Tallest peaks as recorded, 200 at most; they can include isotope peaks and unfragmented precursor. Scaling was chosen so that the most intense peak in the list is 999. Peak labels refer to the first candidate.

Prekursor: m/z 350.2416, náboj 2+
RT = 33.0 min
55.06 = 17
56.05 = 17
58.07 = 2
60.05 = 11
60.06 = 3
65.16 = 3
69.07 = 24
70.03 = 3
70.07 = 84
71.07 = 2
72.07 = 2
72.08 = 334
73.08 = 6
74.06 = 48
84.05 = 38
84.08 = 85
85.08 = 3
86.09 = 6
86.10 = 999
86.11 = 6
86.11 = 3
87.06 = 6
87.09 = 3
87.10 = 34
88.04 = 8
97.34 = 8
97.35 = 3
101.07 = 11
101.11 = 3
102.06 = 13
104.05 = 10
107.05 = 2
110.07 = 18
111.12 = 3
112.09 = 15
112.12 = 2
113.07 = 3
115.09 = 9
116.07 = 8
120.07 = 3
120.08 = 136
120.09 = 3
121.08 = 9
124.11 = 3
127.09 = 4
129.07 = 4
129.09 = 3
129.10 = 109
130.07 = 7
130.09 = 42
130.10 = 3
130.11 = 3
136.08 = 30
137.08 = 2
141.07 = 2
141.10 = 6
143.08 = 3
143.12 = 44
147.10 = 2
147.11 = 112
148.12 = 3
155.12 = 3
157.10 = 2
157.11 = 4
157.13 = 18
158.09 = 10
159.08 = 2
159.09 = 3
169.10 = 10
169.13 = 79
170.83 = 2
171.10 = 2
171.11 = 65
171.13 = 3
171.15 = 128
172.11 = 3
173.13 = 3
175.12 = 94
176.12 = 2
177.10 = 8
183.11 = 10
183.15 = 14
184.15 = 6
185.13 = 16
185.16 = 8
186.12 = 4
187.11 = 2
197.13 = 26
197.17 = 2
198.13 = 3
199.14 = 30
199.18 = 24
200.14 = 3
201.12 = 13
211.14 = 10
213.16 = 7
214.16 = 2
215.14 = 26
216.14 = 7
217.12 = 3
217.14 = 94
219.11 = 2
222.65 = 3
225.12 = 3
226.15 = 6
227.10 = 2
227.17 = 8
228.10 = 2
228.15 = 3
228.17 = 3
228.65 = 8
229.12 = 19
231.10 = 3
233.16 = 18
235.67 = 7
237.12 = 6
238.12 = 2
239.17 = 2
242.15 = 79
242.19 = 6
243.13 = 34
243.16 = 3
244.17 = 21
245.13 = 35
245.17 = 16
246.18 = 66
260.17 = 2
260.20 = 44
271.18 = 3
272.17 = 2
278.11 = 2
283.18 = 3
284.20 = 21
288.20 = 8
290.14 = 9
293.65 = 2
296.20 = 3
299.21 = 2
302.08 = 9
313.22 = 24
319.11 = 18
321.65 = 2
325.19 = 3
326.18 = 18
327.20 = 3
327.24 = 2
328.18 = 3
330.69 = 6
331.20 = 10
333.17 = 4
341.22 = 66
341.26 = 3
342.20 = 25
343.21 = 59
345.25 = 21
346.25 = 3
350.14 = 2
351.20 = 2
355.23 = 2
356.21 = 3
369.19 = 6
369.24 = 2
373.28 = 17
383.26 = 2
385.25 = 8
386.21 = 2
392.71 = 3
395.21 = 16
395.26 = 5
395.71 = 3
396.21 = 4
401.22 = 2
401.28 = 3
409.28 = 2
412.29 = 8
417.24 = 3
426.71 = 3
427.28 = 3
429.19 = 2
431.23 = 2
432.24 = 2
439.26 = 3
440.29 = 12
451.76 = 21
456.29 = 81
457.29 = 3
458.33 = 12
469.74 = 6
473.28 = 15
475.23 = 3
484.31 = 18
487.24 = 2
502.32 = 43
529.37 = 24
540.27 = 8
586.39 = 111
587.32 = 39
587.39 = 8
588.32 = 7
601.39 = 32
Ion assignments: L/I immonium (86.10), V immonium (72.08), internal-VV-CO (171.15), y(1) (147.11), y(6) (586.39), y(1)-H2O (129.10), K-NH3 immonium (84.08), b(3) (242.15), y(2) (246.18), internal-GALV (341.22), b(2) (171.11), a(2) (143.12), y(1)-NH3 (130.09), internal-VV (199.14), y(5) (529.37), y(3) (345.25), internal-ALV (284.20), internal-AL-CO (157.13), internal-AL (185.13), y(4) (458.33), internal-GA-CO (101.07), internal-LV-CO (185.16), y(6)+i (587.39), internal-LV (213.16), V immonium+i (73.08), internal-GA (129.07), K immonium (101.11), y(1)+i (148.12), y(2)-H2O (228.17), b(3)+i (243.16), K-NH3 immonium+i (85.08), y(3)-H2O (327.24), b(4) (355.23), a(3) (214.16), internal-ALVV (383.26)
Sequences that fit:
  LGALVVK, probability 99%
Mods: none
Matched intensity: 55%
Cleavages seen: 6 of 6
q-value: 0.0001
Order taken from the database: none

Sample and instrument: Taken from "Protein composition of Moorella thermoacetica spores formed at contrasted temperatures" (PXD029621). The sample is from Moorella thermoacetica ATCC 39073. Recorded for this sample: strain: ATCC 39073; material: spores; treatment: sporulation at 55 °C; medium: meat liver agar; extract: total spore protein extract. Enzyme: trypsin. Which instrument and fragmentation? Exactive Plus and HCD.